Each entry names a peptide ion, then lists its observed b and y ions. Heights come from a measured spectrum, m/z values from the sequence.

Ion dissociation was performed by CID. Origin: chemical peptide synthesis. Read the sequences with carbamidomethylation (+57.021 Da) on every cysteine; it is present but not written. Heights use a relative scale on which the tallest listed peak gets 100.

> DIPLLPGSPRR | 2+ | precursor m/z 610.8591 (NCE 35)
[175.119 1] y1
[229.118 1] b2
[286.667 1] y5(2+)
[326.171 2] b3
[331.220 1] y2
[335.193 4] y6(2+)
[391.735 2] y7(2+)
[428.273 1] y3
[439.255 5] b4
[448.277 1] y8(2+)
[496.804 35] y9(2+)
[515.305 1] y4
[552.339 3] b5
[553.346 100] y10(2+)
[572.326 1] y5
[649.392 1] b6
[669.379 18] y6
[706.413 1] b7
[782.463 2] y7
[793.445 1] b8
[890.498 1] b9
[895.547 1] y8
[992.600 1] y9
[1046.599 2] b10
[1105.684 1] y10

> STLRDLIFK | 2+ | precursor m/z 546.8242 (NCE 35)
[189.087 1] b2
[287.153 1] b5(2+)
[294.181 44] y2
[302.171 1] b3
[318.192 1] y5(2+)
[343.695 1] b6(2+)
[396.242 1] y6(2+)
[400.237 2] b7(2+)
[407.265 5] y3
[452.784 3] y7(2+)
[458.272 4] b4
[473.771 1] b8(2+)
[503.308 3] y8(2+)
[520.349 30] y4
[573.299 36] b5
[635.376 3] y5
[686.383 16] b6
[791.477 1] y6
[799.467 100] b7
[904.561 3] y7
[946.536 50] b8
[1005.609 1] y8

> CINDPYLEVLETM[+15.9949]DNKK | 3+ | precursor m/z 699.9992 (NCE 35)
[274.122 4] b2
[275.208 1] y2
[326.160 1] y5(2+)
[376.684 1] y6(2+)
[388.165 2] b3
[389.251 1] y3
[441.205 1] y7(2+)
[497.747 1] y8(2+)
[503.192 3] b4
[504.278 2] y4
[547.282 1] y9(2+)
[600.245 1] b5
[611.803 2] y10(2+)
[651.313 1] y5
[668.345 2] y11(2+)
[749.877 1] y12(2+)
[752.361 1] y6
[763.308 1] b6
[798.403 35] y13(2+)
[855.916 19] y14(2+)
[876.392 1] b7
[881.403 8] y7
[912.938 100] y15(2+)
[969.480 4] y16(2+)
[976.442 1] b16(2+)
[994.487 1] y8
[1005.435 1] b8
[1093.556 1] y9
[1104.503 1] b9
[1217.587 1] b10
[1222.598 1] y10
[1335.682 1] y11
[1447.677 1] b12
[1498.746 1] y12

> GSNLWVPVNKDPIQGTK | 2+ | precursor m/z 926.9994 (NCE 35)
[305.182 2] y3
[372.188 2] b4
[433.241 2] y4
[546.325 1] y5
[548.301 1] b10(2+)
[550.309 1] y10(2+)
[558.267 6] b5
[598.835 8] y11(2+)
[605.814 1] b11(2+)
[643.377 47] y6
[648.370 5] y12(2+)
[654.341 2] b12(2+)
[657.336 13] b6
[710.883 1] b13(2+)
[741.409 7] y13(2+)
[754.388 2] b7
[758.404 5] y7
[774.912 4] b14(2+)
[803.423 2] b15(2+)
[853.457 14] b8
[853.947 14] b16(2+)
[886.499 10] y8
[898.489 10] y16(2+)
[967.500 1] b9
[1000.542 4] y9
[1095.595 2] b10
[1099.611 2] y10
[1196.663 100] y11
[1210.621 39] b11
[1295.732 20] y12
[1307.674 1] b12
[1420.758 7] b13
[1481.811 5] y13
[1548.817 6] b14
[1594.895 1] y14
[1605.838 1] b15
[1706.886 3] b16